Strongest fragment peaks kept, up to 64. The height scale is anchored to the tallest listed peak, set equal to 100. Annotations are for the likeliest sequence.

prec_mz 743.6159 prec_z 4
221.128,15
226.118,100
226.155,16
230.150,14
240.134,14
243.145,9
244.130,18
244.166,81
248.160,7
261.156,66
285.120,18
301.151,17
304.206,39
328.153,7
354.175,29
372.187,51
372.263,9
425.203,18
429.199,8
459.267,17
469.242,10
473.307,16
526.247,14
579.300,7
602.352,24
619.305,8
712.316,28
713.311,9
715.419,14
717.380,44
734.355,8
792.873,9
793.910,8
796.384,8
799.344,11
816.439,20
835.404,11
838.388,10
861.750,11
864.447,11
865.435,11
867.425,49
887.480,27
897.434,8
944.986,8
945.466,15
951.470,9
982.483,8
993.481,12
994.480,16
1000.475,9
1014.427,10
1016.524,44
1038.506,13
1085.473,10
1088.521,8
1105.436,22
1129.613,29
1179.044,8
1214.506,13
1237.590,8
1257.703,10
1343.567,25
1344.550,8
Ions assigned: b3-18 at 226.118; y2-18 at 226.155; int. TK at 230.150; b3 at 244.130; y2 at 244.166; int. TAQ at 301.151; int. PTE at 328.153; b4-18 at 354.175; b4 at 372.187; y3 at 372.263; int. PPTE at 425.203; int. PTET at 429.199; b5 at 469.242; y4 at 473.307; y5 at 602.352; y6 at 717.380; y14^2+ at 793.910; b8 at 796.384; y7 at 816.439; y24^3+ at 867.425; y8 at 887.480; b9 at 897.434; y17^2+ at 944.986; y9 at 1016.524; y20^2+ at 1088.521; y10 at 1129.613; y11 at 1257.703
Putative peptide: ATAQPPTETGESSQAEEKIEAVDETKPK - 99%
PTMs: none; Formula: C124H203N33O51; Precursor error: +1.3 ppm; Explained intensity: 56%; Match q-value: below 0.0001; Observed mass: 2970.434 Da; Order taken from the database: A1-A3, P6-E8, G10-E11, S12-Q14, A15-E17, P27-K28

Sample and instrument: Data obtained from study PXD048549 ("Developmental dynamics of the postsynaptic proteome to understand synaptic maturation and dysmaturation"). The study covers Callithrix jacchus and Mus musculus. Recorded for this sample: health: normal; time: adult; extract: postsynaptic density fraction. Cleavage enzyme: trypsin. Spectra were acquired by HCD fragmentation; the instrument was Q Exactive HF-X.